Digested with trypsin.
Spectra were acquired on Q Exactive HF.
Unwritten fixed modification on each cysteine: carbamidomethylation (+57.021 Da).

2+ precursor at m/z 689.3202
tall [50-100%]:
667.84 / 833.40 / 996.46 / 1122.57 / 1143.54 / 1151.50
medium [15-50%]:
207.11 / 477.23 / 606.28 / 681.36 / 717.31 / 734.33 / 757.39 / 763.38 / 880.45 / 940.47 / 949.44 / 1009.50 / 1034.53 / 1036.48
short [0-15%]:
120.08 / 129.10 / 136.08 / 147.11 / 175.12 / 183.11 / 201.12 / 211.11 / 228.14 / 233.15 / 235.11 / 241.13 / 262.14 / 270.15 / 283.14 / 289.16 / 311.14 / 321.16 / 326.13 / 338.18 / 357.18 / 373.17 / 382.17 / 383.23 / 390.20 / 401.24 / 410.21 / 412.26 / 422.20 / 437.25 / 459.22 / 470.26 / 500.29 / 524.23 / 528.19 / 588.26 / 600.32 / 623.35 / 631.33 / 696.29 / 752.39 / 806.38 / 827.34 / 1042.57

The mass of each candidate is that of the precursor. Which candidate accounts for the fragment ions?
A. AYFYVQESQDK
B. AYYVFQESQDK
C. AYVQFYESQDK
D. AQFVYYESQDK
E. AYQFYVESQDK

A, that is, AYFYVQESQDK.

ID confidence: almost certain
Assigned peaks: {"120.08": "imm. F", "129.10": "y(1)-18", "136.08": "imm. Y", "147.11": "y(1)", "207.11": "a(2)", "228.14": "int. VQ", "235.11": "b(2)", "262.14": "y(2)", "283.14": "int. YF-28", "311.14": "int. YF", "357.18": "int. VQE", "373.17": "y(3)-17", "382.17": "b(3)", "390.20": "y(3)", "410.21": "int. FYV", "459.22": "y(4)-18", "477.23": "y(4)", "588.26": "y(5)-18", "606.28": "y(5)", "717.31": "y(6)-17", "734.33": "y(6)", "833.40": "y(7)", "996.46": "y(8)", "1143.54": "y(9)"}